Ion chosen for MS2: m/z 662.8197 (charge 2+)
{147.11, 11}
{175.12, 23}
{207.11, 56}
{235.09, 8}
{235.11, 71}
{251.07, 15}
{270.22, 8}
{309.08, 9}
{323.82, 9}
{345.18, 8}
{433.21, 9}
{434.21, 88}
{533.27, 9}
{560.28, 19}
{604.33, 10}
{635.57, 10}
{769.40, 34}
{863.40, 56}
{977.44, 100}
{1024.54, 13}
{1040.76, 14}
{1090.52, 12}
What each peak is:
m/z 175.12: y1 +R
m/z 863.40: y8
m/z 977.44: y9 +N
m/z 1090.52: y10 +I
m/z 235.11: b2 +YA
m/z 207.11: a2
Assignment: YAINSGDC[+57.0215]GIVR (90%)
Modifications: carbamidomethylation on C8
Formula: C55H89N17O19S
Calculated monoisotopic mass: 1323.6241 Da
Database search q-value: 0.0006
Protein match: Coatomer subunit alpha (copa-1, Q9N4H7)
Protein positions: 555-566
Protein's organism: Caenorhabditis elegans
Order not shown by the fragments: Y1-A2, S5-V11

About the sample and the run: This sample is of Caenorhabditis elegans origin. The sample: material: whole worm lysate, RNA bait pulldown; time: gravid adult; medium: NGM plates with E. coli HB101. Peptides were generated by digestion with trypsin. Instrument = Q Exactive. These are deconvoluted peaks, so an ion of higher charge, the precursor included, can appear at its 1+ m/z.